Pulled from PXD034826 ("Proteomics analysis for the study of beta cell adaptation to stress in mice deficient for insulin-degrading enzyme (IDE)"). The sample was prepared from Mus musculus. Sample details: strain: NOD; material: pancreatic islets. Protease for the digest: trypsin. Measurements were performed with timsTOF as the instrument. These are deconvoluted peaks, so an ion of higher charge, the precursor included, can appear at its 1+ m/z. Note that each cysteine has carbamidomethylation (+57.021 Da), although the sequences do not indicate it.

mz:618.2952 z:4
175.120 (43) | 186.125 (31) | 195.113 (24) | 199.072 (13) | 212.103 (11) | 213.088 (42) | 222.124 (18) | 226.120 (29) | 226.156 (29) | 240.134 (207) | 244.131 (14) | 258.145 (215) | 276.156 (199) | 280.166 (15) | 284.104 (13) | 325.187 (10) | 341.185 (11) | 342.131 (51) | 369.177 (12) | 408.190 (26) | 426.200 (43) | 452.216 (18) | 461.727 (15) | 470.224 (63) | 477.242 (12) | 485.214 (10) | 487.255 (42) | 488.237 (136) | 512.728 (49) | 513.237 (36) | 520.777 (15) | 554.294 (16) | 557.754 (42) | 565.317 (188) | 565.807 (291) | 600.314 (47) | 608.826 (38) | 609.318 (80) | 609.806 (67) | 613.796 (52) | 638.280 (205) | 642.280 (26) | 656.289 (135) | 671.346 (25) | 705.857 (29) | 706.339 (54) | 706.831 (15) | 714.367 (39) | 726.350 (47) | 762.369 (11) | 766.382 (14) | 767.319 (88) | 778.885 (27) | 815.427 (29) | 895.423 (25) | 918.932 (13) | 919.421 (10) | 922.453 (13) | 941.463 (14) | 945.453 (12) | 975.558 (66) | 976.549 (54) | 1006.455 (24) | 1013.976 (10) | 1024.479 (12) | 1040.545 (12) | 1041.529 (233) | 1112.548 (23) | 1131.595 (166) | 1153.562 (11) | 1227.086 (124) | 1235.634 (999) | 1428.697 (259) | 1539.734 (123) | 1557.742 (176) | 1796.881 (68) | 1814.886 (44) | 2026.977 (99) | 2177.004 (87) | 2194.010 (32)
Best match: EGEKPDEKESGDKPEAQKPN(deam)EK (confidence 75%); else EGEKPDEKESGDKPEAQ(deam)KPNEK (confidence 10%)
Too few site-determining ions to place the modification firmly.
Source protein: Hypoxia up-regulated protein 1 (Hyou1, Q9JKR6)
Protein positions: 648-669
Organism: Mus musculus
Observed mass: 2469.152 Da
Peak annotations (best match): 276.156 y2 +EK | 488.237 y4 +PN(deam) | 815.427 y7 +AQK | 1041.529 y9 +PE | 671.346 y12^2 +GDK | 1428.697 y13 +S | 1557.742 y14 +E | 1814.886 y16 +EK | 2026.977 y18 +PD | 1013.976 y18^2 | 656.289 b6 | 258.145 y2-H2O | 470.224 y4-H2O | 705.857 y13-H2O^2 | 706.339 y13-NH3^2 | 1539.734 y14-H2O | 1796.881 y16-H2O | 426.200 b4-H2O | 638.280 b6-H2O | 767.319 b7-H2O | 895.423 b8-H2O | 512.728 b9-H2O^2 | 642.280 b12-H2O^2 | 919.421 b17-NH3^2 | 2177.004 b20-H2O | 613.796 p-H2O^4 | 213.088 int PD | 226.156 int KP | 244.131 int DK | 341.185 int KPD | 342.131 int PDE | 554.294 int PEAQK